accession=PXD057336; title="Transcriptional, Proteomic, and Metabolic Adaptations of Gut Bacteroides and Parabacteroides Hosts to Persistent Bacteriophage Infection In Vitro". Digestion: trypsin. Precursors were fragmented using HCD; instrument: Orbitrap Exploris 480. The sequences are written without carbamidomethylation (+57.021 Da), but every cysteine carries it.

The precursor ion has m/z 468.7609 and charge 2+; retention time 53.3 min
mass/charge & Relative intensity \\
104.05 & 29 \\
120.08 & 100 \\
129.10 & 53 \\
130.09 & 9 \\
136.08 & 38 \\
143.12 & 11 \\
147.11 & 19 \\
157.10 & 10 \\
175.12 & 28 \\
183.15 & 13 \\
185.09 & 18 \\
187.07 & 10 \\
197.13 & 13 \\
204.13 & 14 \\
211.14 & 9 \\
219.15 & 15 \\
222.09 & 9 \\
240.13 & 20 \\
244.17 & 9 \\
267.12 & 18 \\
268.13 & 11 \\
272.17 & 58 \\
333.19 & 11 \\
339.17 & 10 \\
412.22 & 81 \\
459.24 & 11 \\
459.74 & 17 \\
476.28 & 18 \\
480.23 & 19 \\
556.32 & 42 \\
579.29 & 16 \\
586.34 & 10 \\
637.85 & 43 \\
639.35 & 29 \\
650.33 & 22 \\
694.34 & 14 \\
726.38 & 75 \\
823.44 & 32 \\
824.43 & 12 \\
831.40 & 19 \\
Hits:
1. LPSYSLTR, probability 99%
Monoisotopic mass: 935.5076 Da
Explained intensity: 32%
Precursor neutral mass: 935.507 Da
Peaks accounted for: 136.08 is imm Y | 175.12 is y(1) | 183.15 is a(2) | 211.14 is b(2) | 412.22 is y(7)^2 | 476.28 is y(4) | 639.35 is y(5) | 726.38 is y(6) | 823.44 is y(7)